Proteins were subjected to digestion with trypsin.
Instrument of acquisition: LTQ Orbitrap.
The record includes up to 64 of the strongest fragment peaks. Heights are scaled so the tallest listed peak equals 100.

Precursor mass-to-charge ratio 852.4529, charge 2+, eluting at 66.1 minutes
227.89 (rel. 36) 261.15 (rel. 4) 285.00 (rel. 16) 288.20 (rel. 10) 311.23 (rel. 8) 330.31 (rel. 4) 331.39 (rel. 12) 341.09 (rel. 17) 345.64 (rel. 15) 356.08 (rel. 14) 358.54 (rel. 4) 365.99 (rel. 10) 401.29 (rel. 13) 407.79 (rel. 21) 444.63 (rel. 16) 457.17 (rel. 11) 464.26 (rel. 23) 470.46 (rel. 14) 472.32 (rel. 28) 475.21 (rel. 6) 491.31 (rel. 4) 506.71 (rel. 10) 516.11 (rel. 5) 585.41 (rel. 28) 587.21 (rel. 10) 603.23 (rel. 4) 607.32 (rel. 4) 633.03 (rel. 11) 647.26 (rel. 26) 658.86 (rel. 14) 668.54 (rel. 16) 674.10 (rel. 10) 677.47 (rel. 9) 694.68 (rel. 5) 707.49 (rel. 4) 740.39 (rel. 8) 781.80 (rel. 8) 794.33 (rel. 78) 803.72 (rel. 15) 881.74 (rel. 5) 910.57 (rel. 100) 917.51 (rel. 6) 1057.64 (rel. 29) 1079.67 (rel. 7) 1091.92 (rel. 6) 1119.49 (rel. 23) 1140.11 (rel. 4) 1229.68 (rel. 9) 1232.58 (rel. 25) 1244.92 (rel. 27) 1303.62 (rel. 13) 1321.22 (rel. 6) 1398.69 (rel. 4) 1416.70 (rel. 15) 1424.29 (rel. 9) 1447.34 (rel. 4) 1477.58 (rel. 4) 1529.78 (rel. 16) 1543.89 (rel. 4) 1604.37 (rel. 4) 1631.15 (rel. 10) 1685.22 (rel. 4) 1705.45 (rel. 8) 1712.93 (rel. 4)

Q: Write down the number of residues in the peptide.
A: Peptide length = 15 residues.

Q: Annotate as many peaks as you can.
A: y2 288.20; y3 401.29; y4 472.32; y5 585.41; y8 910.57; y9 1057.64; y11 1229.68; y12^2 658.86; y13^2 740.39; b4 475.21; b6 647.26; b7 794.33; b10 1119.49; b11 1232.58; b12 1303.62; b13 1416.70; b14 1529.78; b13-H2O 1398.69

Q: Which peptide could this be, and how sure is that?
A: [Gln->pyro-Glu]-QLYSGDFPDILALLR
Estimated confidence: 99%

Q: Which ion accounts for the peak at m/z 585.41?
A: m/z 585.41, ion y5, the last 5 residues (LALLR), charge 1+.

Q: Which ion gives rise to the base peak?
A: m/z: 910.57 | Ion: y8 | Description: the last 8 residues (PDILALLR), charge 1+